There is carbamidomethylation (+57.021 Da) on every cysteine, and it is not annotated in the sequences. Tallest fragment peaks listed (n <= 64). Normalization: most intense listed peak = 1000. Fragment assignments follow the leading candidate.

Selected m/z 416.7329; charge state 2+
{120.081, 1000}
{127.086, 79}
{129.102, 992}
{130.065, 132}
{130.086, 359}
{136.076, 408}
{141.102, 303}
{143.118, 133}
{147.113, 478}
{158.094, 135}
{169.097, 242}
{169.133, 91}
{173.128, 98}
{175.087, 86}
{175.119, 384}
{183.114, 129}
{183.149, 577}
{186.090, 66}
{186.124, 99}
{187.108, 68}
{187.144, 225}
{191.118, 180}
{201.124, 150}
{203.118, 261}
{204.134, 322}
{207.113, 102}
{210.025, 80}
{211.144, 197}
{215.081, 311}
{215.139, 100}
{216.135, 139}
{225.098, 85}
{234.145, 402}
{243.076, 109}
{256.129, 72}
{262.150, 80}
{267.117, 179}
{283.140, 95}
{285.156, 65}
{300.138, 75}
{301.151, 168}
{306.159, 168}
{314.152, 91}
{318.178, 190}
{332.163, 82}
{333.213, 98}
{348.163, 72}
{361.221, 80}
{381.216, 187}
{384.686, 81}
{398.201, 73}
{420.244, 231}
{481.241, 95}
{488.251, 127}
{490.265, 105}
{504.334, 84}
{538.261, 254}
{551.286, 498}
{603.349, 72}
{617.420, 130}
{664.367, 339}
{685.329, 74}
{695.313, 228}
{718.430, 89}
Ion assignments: 129.102: y1-18, 551.286: y5, 147.113: y1, 234.145: y2, 130.086: y1-17, 664.367: y6, 141.102: a2, 169.097: b2, 420.244: y4, 381.216: y7(2+), 216.135: y2-18, 333.213: y3, 314.152: internal IMS-18, 332.163: internal IMS
Ranking: {"APIMSVSK": 0.99}
Modifications: none | Monoisotopic mass: 831.4524 Da | Precursor error: -1.4 ppm | Bonds covered: 7 of 7 | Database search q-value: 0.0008

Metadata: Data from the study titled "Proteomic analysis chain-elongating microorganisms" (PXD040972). Experimental condition: organism: Clostridium kluyveri-dominated enrichment culture; material: cell pellet; medium: mineral medium. The proteins were cleaved with trypsin. Data were collected with HCD fragmentation on Q Exactive.